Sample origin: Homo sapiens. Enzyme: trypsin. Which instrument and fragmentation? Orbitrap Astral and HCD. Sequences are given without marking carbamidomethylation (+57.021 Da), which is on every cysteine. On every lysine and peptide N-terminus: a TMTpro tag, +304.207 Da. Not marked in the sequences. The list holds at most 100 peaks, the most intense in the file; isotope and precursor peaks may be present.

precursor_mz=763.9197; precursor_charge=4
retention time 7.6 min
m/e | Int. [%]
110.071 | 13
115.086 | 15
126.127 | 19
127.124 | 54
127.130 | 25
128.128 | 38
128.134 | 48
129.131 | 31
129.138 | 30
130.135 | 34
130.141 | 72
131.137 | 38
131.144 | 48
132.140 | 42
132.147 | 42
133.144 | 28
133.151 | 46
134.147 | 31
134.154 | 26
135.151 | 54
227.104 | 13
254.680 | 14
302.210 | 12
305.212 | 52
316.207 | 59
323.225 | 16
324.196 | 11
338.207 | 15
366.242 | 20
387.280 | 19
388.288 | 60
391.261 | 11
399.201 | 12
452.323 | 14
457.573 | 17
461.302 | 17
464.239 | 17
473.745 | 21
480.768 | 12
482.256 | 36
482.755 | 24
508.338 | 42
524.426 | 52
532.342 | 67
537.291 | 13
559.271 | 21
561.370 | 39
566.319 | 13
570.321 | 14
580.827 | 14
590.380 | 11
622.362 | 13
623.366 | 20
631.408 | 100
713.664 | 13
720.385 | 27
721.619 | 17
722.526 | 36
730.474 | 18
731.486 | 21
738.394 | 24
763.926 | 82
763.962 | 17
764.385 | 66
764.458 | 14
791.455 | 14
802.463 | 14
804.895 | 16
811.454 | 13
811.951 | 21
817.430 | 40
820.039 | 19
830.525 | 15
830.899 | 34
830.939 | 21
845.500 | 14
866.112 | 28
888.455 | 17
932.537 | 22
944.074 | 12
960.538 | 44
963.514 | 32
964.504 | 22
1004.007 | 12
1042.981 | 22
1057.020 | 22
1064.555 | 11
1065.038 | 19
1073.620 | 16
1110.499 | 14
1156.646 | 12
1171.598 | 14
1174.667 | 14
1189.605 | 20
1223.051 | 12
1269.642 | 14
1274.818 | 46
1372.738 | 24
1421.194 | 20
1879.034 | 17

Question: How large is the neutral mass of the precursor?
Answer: 3051.650 Da, from (m/z − 1.00728) × 4.

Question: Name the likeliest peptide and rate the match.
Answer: NIVVDDITEQKPEPQDDGK - 0.99

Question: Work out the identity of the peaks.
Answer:
b3 631.408
reporter 130.141
b2 532.342
reporter 127.124
reporter 135.151
tag ion 305.212
reporter 128.134
reporter 131.144
reporter 133.151
b6 960.538
reporter 132.140
reporter 132.147
y2 508.338
reporter 131.137
reporter 128.128
y6^2 482.256
reporter 130.135
y6 963.514
reporter 129.131
reporter 134.147
reporter 129.138
reporter 133.144
y4-18 720.385
reporter 134.154
reporter 127.130
y4 738.394
y6^2 isotope 482.755
b11^2 932.537
y6-17^2 473.745
y9^2 isotope 811.951
y3 623.366
y8 1189.605
reporter 126.127
b4 730.474
y11 1879.034
b7 1073.620
y9-18^2 802.463
y8-18 1171.598
b8 1174.667
b5 845.500
int(TEQK) 791.455
y9^2 811.454
b8-18 1156.646
a1 391.261